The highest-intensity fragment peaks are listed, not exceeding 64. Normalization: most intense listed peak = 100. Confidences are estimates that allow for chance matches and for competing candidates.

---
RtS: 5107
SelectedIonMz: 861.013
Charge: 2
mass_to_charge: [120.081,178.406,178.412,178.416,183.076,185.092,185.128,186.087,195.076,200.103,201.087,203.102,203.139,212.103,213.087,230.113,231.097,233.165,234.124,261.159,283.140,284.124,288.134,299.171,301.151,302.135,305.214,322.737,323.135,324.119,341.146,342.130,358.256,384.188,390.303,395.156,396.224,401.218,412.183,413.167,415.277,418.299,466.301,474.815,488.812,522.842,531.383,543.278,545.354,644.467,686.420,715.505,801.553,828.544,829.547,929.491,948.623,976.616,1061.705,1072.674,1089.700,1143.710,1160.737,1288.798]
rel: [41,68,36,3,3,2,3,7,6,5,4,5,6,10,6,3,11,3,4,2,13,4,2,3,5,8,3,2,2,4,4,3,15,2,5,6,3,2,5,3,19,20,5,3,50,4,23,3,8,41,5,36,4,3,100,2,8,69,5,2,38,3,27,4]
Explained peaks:
  203.14 y2+ +AL
  418.30 b1+ +[+304.2071]-I
  531.38 b2+ +L
  644.47 b3+ +L
  715.51 b4+ +A
  829.55 b5+ +N
  976.62 b6+ +F
  1089.70 b7+ +L
  1160.74 b8+ +A
  1288.80 b9+ +Q
  185.13 y2-H2O+
  543.28 y5-H2O+
  1072.67 b7-NH3+
  1143.71 b8-NH3+
  390.30 a1+
  801.55 a5+
  948.62 a6+
  1061.71 a7+
  183.08 int(EA-H2O)
  186.09 int(AN)
  200.10 int(AQ)
  201.09 int(EA)
  203.10 int(TE-CO)
  212.10 int(QT-H2O)
  213.09 int(TE-H2O)
  230.11 int(QT)
  231.10 int(TE)
  233.17 int(FL-CO)
  261.16 int(FL)
  283.14 int(AQT-H2O)
  284.12 int(TEA-H2O)
  299.17 int(LAN)
  301.15 int(AQT)
  302.14 int(TEA)
  120.08 imm(F)
  305.21 whole tag
Putative IDs:
1. [+304.2071]-ILLANFLAQTEAL, very strong, 99%
Mods: a TMTpro tag on the N-terminus | Calculated mass: 1720.0096 Da | Backbone bonds with an ion: 10 of 12 | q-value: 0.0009 | From protein: Glucose-6-phosphate isomerase (GPI, P06744) | Precursor neutral mass: 1720.011 Da | Order taken from the database: T10-E11, A12-L13

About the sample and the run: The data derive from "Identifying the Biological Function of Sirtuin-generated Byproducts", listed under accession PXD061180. Organism of origin: Homo sapiens. Conditions of this sample: strain: HCT116; material: cell lysate; extract: soluble fraction after 48-58 °C heat gradient; multiplexed treatments: water control, O-acetyl-ADP-ribose, ADP-ribose, nicotinamide, NAD, AMP (1 mM each). Enzyme used for proteolysis: trypsin. The measurements used Orbitrap Fusion Lumos as the mass spectrometer and HCD for fragmentation.